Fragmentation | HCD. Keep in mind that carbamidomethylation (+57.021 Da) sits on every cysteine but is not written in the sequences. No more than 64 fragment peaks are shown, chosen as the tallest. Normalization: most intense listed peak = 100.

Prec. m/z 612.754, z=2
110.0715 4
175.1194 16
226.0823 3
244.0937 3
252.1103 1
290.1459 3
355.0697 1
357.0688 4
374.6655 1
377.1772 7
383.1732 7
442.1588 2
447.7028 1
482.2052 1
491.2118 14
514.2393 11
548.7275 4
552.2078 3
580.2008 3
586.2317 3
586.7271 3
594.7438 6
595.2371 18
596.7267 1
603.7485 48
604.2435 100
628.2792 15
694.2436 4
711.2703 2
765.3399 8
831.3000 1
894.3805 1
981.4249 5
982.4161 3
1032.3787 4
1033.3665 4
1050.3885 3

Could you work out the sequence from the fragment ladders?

Neutral precursor mass: 1223.493 Da, from m/z 612.754 at charge 2+.

y ions in order from the C-terminus, measured from water plus a proton (19.018):
y1 175.1194: +156.1016 = R
y2 290.1459: +115.0265 = D
y3 377.1772: +87.0313 = S
y4 514.2393: +137.0621 = H
y5 628.2792: +114.0399 = N
y6 765.3399: +137.0607 = H
y7 894.3805: +129.0406 = E
y8 981.4249: +87.0444 = S
Interval from the last y ion to the full peptide (MH+): 243.08 = a mass that would fit D + Q, or E + N

Reading from the N-terminal end, the b series starts at a proton (1.007):
b2 244.0937: +243.0864 = a mass that would fit D + Q, or E + N, or G + W
b? 711.2703: +467.1766 = a gap, left open
b? 1050.3885: +339.1182 = a gap, left open
Gap from the last b ion to MH+ - H2O: 156.10 = R

Combined: (243.0864 Da)SEHNHSDR. These steps give only the mass of each gap.

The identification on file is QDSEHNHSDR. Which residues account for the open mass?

The gap of 243.0864 is QD, calculated 243.086.
The whole peptide comes to 1223.492 Da, against 1223.493 measured.

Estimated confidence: 0.99
Marked peaks:
  110.07 imm(H)
  175.12 y1
  226.08 b2-H2O
  244.09 b2
  252.11 internal HN
  290.15 y2
  374.67 y6-NH3++
  377.18 y3
  383.17 y6++
  442.16 b4-H2O
  482.21 y8-H2O++
  491.21 y8++
  514.24 y4
  548.73 y9++
  580.20 b5-NH3
  603.75 precursor-H2O++
  604.24 precursor-NH3++
  628.28 y5
  694.24 b6-NH3
  711.27 b6
  765.34 y6
  831.30 b7-NH3
  894.38 y7
  981.42 y8
  1032.38 b9-H2O
  1033.37 b9-NH3
  1050.39 b9